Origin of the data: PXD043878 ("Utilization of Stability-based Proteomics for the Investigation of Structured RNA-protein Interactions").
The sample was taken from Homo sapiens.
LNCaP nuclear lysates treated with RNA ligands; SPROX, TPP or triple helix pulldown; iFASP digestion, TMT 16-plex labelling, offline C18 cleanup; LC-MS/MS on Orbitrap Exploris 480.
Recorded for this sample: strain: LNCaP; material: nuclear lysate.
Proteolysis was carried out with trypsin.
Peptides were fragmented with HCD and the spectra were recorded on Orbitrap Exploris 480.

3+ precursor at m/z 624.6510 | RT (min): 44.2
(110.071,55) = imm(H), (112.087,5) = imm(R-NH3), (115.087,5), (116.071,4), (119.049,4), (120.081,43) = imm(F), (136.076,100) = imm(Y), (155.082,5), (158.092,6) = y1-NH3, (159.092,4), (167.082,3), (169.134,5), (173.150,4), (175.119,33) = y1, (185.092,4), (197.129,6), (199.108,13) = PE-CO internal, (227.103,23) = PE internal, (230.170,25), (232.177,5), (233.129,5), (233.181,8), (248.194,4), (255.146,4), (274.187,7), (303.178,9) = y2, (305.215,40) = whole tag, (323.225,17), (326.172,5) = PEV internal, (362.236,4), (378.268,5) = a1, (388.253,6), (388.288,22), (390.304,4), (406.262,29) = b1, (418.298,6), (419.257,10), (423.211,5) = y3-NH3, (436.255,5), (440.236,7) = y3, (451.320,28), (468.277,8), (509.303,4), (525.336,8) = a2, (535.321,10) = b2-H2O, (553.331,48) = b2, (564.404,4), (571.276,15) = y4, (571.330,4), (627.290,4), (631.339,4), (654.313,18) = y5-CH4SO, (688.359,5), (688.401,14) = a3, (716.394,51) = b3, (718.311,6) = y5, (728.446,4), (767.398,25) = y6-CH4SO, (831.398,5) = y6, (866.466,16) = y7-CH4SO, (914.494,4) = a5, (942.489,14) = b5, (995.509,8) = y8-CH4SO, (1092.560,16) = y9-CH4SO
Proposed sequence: (+304.21)-TFYPEVLM(+15.99)MHQR
Posterior probability: 98%
Chemical formula: C78[13C]7H131N19[15N]2O22S2
Monoisotopic mass: 1870.9395 Da
Precursor mass error: -4.4 ppm
Explained intensity: 73%
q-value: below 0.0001
Protein match: Zinc finger protein 217 (ZNF217, O75362)
Precursor neutral mass: 1870.931 Da